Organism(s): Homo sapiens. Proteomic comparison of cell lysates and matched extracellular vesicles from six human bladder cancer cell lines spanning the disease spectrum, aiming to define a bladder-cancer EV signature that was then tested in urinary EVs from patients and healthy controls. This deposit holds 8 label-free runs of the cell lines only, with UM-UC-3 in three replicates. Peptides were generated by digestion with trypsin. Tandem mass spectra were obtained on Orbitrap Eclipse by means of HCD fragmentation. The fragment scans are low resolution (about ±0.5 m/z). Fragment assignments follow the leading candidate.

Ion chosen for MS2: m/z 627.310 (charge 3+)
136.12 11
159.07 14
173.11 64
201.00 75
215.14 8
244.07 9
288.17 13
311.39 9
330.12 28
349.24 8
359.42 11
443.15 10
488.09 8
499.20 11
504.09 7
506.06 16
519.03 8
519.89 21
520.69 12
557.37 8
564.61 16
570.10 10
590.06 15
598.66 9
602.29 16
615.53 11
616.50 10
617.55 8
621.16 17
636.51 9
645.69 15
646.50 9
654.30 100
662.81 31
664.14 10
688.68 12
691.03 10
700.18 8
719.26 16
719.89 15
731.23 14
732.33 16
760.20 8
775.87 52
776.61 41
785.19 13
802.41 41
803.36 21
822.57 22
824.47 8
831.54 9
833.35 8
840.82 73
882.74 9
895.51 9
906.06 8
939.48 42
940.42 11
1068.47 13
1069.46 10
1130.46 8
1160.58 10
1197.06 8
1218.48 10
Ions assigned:
| m/z | ion |
|---|---|
| 173.11 | a2 |
| 201.00 | b2 |
| 288.17 | y2 |
| 330.12 | b3 |
| 443.15 | b4 |
| 488.09 | y4 |
| 598.66 | y10++ |
| 662.81 | y11++ |
| 719.26 | y12++ |
| 731.23 | y6 |
| 732.33 | b13++ |
| 775.87 | y13++ |
| 802.41 | y7 |
| 803.36 | y7 isotope |
| 831.54 | y14-H2O++ |
| 840.82 | y14++ |
| 939.48 | y8 |
| 940.42 | y8 isotope |
| 1068.47 | y9 |
| 1069.46 | y9 isotope |
Best candidate: AEELIQQEHADQAEIR, firm
Chemical formula: C78H126N24O30 | Calculated mass: 1878.9072 Da | Intensity explained: 48% | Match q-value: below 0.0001 | Measured neutral mass: 1878.908 Da